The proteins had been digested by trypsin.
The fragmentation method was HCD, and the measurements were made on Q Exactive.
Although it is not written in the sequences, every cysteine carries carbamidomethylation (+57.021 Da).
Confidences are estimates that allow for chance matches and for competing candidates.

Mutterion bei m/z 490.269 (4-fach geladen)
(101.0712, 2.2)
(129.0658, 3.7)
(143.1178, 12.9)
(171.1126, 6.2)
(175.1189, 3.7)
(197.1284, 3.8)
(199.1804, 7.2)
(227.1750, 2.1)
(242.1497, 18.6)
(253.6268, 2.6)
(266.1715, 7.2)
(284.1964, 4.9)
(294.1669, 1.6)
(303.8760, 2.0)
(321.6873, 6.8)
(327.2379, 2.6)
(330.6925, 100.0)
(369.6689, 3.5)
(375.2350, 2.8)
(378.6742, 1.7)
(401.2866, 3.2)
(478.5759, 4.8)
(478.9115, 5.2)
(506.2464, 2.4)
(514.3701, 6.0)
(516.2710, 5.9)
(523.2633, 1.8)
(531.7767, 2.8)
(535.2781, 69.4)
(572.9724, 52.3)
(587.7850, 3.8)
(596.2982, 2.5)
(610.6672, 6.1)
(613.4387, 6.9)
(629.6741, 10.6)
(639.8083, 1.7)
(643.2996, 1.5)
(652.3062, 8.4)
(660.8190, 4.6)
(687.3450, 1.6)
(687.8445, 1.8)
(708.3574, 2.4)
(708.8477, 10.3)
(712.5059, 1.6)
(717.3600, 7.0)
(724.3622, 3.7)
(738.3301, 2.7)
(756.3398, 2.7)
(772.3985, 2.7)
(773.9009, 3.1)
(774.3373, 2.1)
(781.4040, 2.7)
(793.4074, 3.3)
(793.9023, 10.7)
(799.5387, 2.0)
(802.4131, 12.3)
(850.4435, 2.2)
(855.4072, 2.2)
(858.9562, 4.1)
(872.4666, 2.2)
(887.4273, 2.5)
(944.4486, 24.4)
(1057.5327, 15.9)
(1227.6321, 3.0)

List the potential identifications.
AGLLGLLEEMRDERLSR (confidence 0.99)

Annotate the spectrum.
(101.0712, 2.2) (a2)
(129.0658, 3.7) (b2)
(143.1178, 12.9) (int(GL-CO))
(171.1126, 6.2) (int(GL))
(175.1189, 3.7) (y1)
(197.1284, 3.8) (n/a)
(199.1804, 7.2) (int(LL-CO))
(227.1750, 2.1) (int(LL))
(242.1497, 18.6) (b3)
(253.6268, 2.6) (n/a)
(266.1715, 7.2) (y4 2+)
(284.1964, 4.9) (int(GLL))
(294.1669, 1.6) (n/a)
(303.8760, 2.0) (n/a)
(321.6873, 6.8) (y5-H2O 2+)
(327.2379, 2.6) (n/a)
(330.6925, 100.0) (y5 2+)
(369.6689, 3.5) (n/a)
(375.2350, 2.8) (y3)
(378.6742, 1.7) (n/a)
(401.2866, 3.2) (n/a)
(478.5759, 4.8) (y11 3+)
(478.9115, 5.2) (y11 3+ iso1)
(506.2464, 2.4) (n/a)
(514.3701, 6.0) (n/a)
(516.2710, 5.9) (y12 3+)
(523.2633, 1.8) (y8-NH3 2+)
(531.7767, 2.8) (y8 2+)
(535.2781, 69.4) (y13 3+)
(572.9724, 52.3) (y14 3+)
(587.7850, 3.8) (y9-NH3 2+)
(596.2982, 2.5) (y9 2+)
(610.6672, 6.1) (y15 3+)
(613.4387, 6.9) (n/a)
(629.6741, 10.6) (y16 3+)
(639.8083, 1.7) (n/a)
(643.2996, 1.5) (n/a)
(652.3062, 8.4) (y10-NH3 2+)
(660.8190, 4.6) (y10 2+)
(687.3450, 1.6) (n/a)
(687.8445, 1.8) (n/a)
(708.3574, 2.4) (y11-H2O 2+)
(708.8477, 10.3) (y11-NH3 2+)
(712.5059, 1.6) (n/a)
(717.3600, 7.0) (y11 2+)
(724.3622, 3.7) (n/a)
(738.3301, 2.7) (n/a)
(756.3398, 2.7) (n/a)
(772.3985, 2.7) (n/a)
(773.9009, 3.1) (y12 2+)
(774.3373, 2.1) (n/a)
(781.4040, 2.7) (n/a)
(793.4074, 3.3) (y13-H2O 2+)
(793.9023, 10.7) (y13-NH3 2+)
(799.5387, 2.0) (n/a)
(802.4131, 12.3) (y13 2+)
(850.4435, 2.2) (y14-NH3 2+)
(855.4072, 2.2) (n/a)
(858.9562, 4.1) (y14 2+)
(872.4666, 2.2) (n/a)
(887.4273, 2.5) (n/a)
(944.4486, 24.4) (n/a)
(1057.5327, 15.9) (n/a)
(1227.6321, 3.0) (n/a)

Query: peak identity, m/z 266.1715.
For m/z 266.1715, the assignment is y4 2+: the last 4 residues (RLSR), charge 2+.